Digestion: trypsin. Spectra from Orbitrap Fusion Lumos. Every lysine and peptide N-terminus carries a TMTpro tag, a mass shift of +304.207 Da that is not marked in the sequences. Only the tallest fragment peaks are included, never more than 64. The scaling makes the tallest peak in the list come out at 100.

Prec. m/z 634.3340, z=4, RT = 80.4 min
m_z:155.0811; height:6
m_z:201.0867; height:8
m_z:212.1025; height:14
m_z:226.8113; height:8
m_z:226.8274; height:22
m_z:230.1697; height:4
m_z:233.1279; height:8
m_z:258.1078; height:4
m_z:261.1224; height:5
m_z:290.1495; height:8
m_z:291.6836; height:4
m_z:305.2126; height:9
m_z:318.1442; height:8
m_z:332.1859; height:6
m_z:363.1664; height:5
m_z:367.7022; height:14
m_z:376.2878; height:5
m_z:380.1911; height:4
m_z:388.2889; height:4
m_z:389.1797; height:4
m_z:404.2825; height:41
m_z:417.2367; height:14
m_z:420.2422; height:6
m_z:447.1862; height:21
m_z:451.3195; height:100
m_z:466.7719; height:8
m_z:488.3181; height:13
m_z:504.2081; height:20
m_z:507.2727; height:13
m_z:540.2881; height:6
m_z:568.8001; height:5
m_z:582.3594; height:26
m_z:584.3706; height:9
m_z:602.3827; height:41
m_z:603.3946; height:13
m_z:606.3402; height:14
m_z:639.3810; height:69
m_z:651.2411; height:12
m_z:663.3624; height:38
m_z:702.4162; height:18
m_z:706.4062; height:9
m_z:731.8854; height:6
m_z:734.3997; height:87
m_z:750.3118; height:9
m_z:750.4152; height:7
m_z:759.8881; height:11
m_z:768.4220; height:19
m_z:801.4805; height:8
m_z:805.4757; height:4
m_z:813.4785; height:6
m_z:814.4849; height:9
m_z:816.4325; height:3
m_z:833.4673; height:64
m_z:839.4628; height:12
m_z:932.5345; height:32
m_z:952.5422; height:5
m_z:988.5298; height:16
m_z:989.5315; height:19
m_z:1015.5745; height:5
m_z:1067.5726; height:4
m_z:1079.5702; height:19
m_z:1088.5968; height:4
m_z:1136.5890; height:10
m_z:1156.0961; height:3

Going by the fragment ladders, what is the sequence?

Taking the precursor at m/z 634.3340 with its charge of 4+, we get a neutral mass of 2533.307 Da.

y series, C-terminal end first, starting from the mass of water plus a proton (19.018):
y1 451.3195: +432.3017 = K(+304.21)
y2 582.3594: +131.0399 = M
y3 639.3810: +57.0216 = G
y4 768.4220: +129.0410 = E
y5 839.4628: +71.0408 = A
y6 952.5422: +113.0794 = L/I
y7 1067.5726: +115.0304 = D
Last y -> MH+ (whole peptide): 1466.74 = a gap (residues unknown)

b ladder as read from the N-terminus, with a proton (1.007) as the base:
b1 420.2422: +419.2349 = D with the terminal +304.21
b2 507.2727: +87.0305 = S
b3 606.3402: +99.0675 = V
b4 663.3624: +57.0222 = G
b5 734.3997: +71.0373 = A
b6 833.4673: +99.0676 = V
b7 932.5345: +99.0672 = V
b8 1079.5702: +147.0357 = M(+15.99)
b9 1136.5890: +57.0188 = G

Across the two ladders, b 1136.5890 to the complement of y 1067.5726: 331.16 = a gap (residues unknown)

Partial sequence: DSVGAVVM(ox)G{331.16}DLAEGMK. L stands for leucine or isoleucine, which have the same mass.

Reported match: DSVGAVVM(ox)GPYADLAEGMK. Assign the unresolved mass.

Gap 331.16 -> PYA (331.153)
Its calculated mass is 2533.305 Da, and the precursor gives 2533.307.

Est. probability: 0.99
Annotated peaks: y(1) 451.3195, y(2) 582.3594, y(2)++ 291.6836, y(3) 639.3810, y(4) 768.4220, y(5) 839.4628, y(6) 952.5422, y(7) 1067.5726, b(1) 420.2422, b(2) 507.2727, b(3) 606.3402, b(4) 663.3624, b(5) 734.3997, b(6) 833.4673, b(7) 932.5345, b(8) 1079.5702, b(9) 1136.5890, y(4)-H2O 750.4152, b(8)-CH4SO 1015.5745, a(5) 706.4062, a(6) 805.4757, int(GP) 155.0811, int(AE) 201.0867, int(PY-CO) 233.1279, int(AEG) 258.1078, int(PY) 261.1224, int(GPY) 318.1442, int(GPYA) 389.1797, int(PYAD) 447.1862, intact tag 305.2126